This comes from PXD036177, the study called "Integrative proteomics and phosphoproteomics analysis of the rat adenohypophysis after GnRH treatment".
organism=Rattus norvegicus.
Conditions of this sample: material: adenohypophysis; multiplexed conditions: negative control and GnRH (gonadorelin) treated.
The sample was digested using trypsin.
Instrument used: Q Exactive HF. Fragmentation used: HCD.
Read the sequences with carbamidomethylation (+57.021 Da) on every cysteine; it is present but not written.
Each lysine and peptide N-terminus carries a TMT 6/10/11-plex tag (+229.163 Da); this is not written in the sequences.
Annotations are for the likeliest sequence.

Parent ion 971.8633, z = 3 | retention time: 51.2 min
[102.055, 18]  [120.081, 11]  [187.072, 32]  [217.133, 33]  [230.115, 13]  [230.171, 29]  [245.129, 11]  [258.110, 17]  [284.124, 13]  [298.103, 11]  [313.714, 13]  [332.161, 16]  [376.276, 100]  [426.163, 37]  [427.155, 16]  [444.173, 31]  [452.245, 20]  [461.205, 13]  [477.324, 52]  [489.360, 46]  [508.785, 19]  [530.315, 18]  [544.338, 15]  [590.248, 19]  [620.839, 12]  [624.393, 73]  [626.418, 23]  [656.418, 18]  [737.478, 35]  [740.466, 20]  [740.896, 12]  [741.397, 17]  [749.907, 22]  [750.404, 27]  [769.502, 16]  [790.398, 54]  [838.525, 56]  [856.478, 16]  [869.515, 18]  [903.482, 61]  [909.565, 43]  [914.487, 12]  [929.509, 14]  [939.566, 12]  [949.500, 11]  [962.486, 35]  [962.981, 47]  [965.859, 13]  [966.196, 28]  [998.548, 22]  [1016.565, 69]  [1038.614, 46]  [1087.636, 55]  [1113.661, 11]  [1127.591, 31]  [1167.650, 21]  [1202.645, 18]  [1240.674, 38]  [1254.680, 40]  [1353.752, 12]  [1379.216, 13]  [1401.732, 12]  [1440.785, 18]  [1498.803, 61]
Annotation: {"376.276": "y1", "489.360": "y2", "626.418": "y3", "313.714": "y3++", "740.466": "y4", "869.515": "y5", "998.548": "y6", "1127.591": "y7", "1240.674": "y8", "620.839": "y8++", "1353.752": "y9", "1440.785": "y10", "856.478": "y13++", "949.500": "y15++", "530.315": "b3", "790.398": "b5", "903.482": "b6", "1016.565": "b7", "965.859": "prec-H2O+++", "966.196": "prec-NH3+++", "102.055": "imm E", "230.171": "whole tag"}
Match: NSVMELIAN[Deamidated]GTLSILEEENHIK, probability 98%
PTMs: deamidation on N9; Elemental formula: C121[13C]8H215N29[15N]2O42S; Precursor error: +3.8 ppm; Bond coverage: 15 of 21; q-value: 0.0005; Neutral mass: 2912.568 Da